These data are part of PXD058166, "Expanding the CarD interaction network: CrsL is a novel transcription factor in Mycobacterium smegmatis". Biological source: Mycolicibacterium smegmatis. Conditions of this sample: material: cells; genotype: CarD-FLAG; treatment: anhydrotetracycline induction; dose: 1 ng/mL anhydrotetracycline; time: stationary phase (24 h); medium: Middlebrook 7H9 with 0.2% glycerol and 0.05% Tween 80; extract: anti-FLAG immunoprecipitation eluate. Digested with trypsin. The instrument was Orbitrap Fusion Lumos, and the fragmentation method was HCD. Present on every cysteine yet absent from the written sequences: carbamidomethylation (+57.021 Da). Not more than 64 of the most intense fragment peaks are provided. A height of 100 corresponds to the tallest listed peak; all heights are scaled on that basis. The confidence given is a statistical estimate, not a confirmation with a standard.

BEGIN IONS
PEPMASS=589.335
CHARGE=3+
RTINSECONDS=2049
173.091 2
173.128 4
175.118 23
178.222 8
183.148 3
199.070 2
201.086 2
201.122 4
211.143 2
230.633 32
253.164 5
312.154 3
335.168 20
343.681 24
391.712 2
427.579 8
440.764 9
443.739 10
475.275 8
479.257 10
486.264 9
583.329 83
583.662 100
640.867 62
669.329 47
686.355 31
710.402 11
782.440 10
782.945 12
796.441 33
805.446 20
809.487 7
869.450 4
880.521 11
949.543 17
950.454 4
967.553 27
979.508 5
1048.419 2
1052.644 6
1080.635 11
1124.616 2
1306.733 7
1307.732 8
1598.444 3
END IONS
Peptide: ESLRPLLASLPERER
Match confidence: confident, 99%
Modifications: none | Formula: C76H132N24O24 | Monoisotopic mass: 1764.9846 Da | Bond coverage: 7 of 14 | Protein match: RNA polymerase sigma-F factor (MSMEG_1804, A0QTD8) | Protein positions: 193-207 | Organism: Mycolicibacterium smegmatis | Residues whose order the peaks leave open: E1-R4, P5-L7, P11-E12, R13-E14
Peak assignments: 175.118 y1+, 230.633 y3++, 686.355 y5+, 343.681 y5++, 443.739 y7++, 479.257 y8++, 640.867 y11++, 486.264 b4+, 809.487 b7+, 880.521 b8+, 440.764 b8++, 967.553 b9+, 1080.635 b10+, 1306.733 b12+, 796.441 b14++, 669.329 y5-NH3+, 335.168 y5-NH3++, 391.712 y6-NH3++, 869.450 y7-NH3+, 710.402 y12-NH3++, 199.070 b2-H2O+, 312.154 b3-H2O+, 949.543 b9-H2O+, 475.275 b9-H2O++, 1052.644 a10+, 583.662 precursor-NH3+++, 173.128 int SL-CO, 183.148 int PL-CO, 201.122 int SL, 211.143 int PL, 1307.732 b12+ 13C